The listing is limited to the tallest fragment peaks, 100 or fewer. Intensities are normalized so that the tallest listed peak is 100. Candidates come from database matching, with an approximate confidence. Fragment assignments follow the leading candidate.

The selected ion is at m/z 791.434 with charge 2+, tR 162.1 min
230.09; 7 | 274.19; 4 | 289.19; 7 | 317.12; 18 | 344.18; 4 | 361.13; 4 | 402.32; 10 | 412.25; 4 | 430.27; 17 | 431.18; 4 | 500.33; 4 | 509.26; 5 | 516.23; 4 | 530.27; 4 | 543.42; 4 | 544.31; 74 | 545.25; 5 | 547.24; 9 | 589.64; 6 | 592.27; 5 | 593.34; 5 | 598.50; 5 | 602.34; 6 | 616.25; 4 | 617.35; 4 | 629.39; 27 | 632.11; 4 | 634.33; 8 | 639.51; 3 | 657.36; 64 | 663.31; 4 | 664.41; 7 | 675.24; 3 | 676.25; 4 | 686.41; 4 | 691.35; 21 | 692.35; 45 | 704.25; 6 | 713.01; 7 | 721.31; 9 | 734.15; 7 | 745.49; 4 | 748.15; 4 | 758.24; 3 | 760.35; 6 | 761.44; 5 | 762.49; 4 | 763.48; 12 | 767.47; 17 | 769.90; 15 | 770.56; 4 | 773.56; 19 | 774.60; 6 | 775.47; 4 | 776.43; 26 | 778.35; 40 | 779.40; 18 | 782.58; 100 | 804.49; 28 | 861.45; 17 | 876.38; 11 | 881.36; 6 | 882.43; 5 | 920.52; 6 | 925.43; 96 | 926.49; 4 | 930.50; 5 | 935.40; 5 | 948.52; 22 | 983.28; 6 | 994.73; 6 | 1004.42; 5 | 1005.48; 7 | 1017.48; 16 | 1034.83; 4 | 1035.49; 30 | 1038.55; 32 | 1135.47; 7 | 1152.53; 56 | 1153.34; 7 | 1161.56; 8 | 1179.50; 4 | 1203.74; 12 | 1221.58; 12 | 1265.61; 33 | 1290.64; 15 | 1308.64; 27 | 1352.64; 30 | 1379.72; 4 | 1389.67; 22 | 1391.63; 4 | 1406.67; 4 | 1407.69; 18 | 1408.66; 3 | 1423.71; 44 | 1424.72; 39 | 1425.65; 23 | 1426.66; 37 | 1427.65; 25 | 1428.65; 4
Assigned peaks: 274.19 (y2 +VR), 547.24 (y4 +WS), 634.33 (y5 +S), 721.31 (y6 +S), 778.35 (y7 +G), 925.43 (y8 +F), 1038.55 (y9 +I), 1152.53 (y10 +N), 1265.61 (y11 +L), 317.12 (b1 +[TMT6plex]-S), 430.27 (b2 +L), 544.31 (b3 +N), 657.36 (b4 +I), 804.49 (b5 +F), 861.45 (b6 +G), 948.52 (b7 +S), 1035.49 (b8 +S), 1221.58 (b9 +W), 1308.64 (b10 +S), 1407.69 (b11 +V), 344.18 (y3-NH3), 530.27 (y4-NH3), 616.25 (y5-H2O), 760.35 (y7-H2O), 1135.47 (y10-NH3), 412.25 (b2-H2O), 639.51 (b4-H2O), 930.50 (b7-H2O), 1017.48 (b8-H2O), 1203.74 (b9-H2O), 1290.64 (b10-H2O), 1389.67 (b11-H2O), 289.19 (a1), 402.32 (a2), 516.23 (a3), 629.39 (a4), 776.43 (a5), 920.52 (a7), 1379.72 (a11), 782.58 (precursor-H2O²⁺), 431.18 (b2 iso1), 545.25 (b3 iso1), 779.40 (y7 iso1), 926.49 (y8 iso1), 1153.34 (y10 iso1), 1408.66 (b11 iso1)
Best hit: [TMT6plex]-SLNIFGSSWSVR, confident
Chemical formula: C69[13C]4H113N18[15N]O20
Matched intensity: 64%
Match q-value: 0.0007
Protein match: V-type proton ATPase 116 kDa subunit a 1 (ATP6V0A1, Q93050)
Position in protein: 471-482
Residues the ladder does not order: none

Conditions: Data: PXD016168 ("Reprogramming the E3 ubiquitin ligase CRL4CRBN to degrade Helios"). The sample was prepared from Homo sapiens. Experimental condition: run type: fraction series; strain: Jurkat; material: cells; health: T-cell acute lymphoblastic leukemia cell line; time: 4 hours; tmt channels: vehicle (DMSO) x3, ALV1 1 µM, ALV2 1 µM; fraction: 6. enzyme=trypsin. Instrument: Orbitrap Fusion Lumos; fragmentation: CID. Fragments were measured at unit resolution, so match them within 0.5 m/z.